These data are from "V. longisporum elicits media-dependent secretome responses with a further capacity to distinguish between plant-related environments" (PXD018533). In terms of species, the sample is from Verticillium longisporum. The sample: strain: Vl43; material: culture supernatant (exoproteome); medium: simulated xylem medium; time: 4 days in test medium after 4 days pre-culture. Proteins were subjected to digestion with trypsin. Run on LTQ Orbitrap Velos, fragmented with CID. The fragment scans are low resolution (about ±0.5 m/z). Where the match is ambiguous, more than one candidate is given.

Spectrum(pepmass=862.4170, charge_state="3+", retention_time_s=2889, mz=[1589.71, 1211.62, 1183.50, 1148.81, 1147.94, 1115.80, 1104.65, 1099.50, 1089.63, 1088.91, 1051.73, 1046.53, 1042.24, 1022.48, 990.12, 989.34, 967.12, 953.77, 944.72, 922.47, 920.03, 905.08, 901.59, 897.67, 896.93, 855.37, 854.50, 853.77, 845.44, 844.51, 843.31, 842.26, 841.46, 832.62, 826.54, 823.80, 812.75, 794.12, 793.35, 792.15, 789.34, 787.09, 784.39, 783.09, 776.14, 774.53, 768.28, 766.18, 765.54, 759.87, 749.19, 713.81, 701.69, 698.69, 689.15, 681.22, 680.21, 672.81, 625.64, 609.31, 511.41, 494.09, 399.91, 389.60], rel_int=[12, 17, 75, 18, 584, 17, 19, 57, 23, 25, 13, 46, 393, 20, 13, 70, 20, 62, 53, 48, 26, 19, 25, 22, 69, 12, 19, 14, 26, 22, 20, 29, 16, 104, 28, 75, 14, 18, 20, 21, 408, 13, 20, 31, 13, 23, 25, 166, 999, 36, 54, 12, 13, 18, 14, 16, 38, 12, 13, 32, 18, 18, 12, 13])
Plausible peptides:
  GYAPNPFEGRPQSYVELADLM[+15.9949]SK (0.99)
Modified residues: oxidation on M21
Theoretical neutral mass: 2584.2268 Da
Explained intensity: 71%
Backbone bonds with an ion: 10 of 22
Peak labels: 609.31 = y(5); 680.21 = y(6); 681.22 = y(6) iso1; 749.19 = y(13) 2+; 765.54 = y(20) 3+; 789.34 = y(21) 3+; 832.62 = b(15) 2+; 896.93 = b(16) 2+; 920.03 = y(16) 2+; 922.47 = y(8); 953.77 = b(17) 2+; 989.34 = b(18) 2+; 1042.24 = y(18) 2+; 1046.53 = b(19) 2+; 1089.63 = b(10); 1147.94 = y(20) 2+